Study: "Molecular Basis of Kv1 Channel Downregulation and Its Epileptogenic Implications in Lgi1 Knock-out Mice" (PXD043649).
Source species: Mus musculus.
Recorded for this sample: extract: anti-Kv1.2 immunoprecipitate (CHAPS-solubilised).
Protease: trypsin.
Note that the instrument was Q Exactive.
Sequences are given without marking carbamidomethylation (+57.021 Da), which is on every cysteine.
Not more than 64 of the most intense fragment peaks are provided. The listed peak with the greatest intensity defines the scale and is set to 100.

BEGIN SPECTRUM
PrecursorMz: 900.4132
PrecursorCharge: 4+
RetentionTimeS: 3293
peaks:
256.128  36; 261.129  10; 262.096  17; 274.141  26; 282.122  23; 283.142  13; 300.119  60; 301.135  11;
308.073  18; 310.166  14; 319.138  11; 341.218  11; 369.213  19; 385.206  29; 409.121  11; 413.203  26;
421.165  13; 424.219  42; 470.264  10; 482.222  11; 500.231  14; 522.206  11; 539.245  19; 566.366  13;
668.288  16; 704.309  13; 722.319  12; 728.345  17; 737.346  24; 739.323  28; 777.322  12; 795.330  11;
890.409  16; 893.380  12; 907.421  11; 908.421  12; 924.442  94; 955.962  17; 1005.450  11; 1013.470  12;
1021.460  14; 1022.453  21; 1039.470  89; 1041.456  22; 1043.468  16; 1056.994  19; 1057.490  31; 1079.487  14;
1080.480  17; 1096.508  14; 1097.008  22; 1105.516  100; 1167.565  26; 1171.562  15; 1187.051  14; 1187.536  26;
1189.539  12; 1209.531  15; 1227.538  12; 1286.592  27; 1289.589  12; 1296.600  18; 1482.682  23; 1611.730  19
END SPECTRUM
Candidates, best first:
1. SVSLTCM[Oxidation]INGFYPSDISVEWEKN[Deamidated]GKAEDNYK, very strong
Precursor error: -1.2 ppm
Stretches of unproven order: S1-S3, L4-M7, I16-V18, G24-K25, N29-K31
Peak annotations:
  1105.52 y19 2+
  924.44 y8
  1039.47 y9
  300.12 internal PSD
  424.22 y3
  256.13 b3-H2O
  1057.49 y18 2+ isotope
  739.32 y6
  1167.57 y10
  413.20 internal PSDI
  274.14 b3
  737.35 y19 3+
  1482.68 y12
  1097.01 y19-NH3 2+
  1022.45 b9
  1056.99 y18 2+
  539.25 y4
  1611.73 y13
  369.21 b4-H2O
  308.07 internal CM[Oxidation]
  1296.60 y11
  955.96 y16 2+
  668.29 y5
  890.41 b8-H2O
  1209.53 b11-NH3
  1079.49 b10
  1096.51 y19-H2O 2+
  1021.46 y9-H2O
  1187.05 y20 2+
  500.23 internal PSDIS
  908.42 b8
  777.32 b7-H2O
  1013.47 y17 2+
  795.33 b7
  319.14 internal NGF
  907.42 y8-NH3
  522.21 internal LTCM[Oxidation]
  1005.45 b9-NH3
  409.12 internal TCM[Oxidation]
  261.13 internal M[Oxidation]I
  470.26 b5-H2O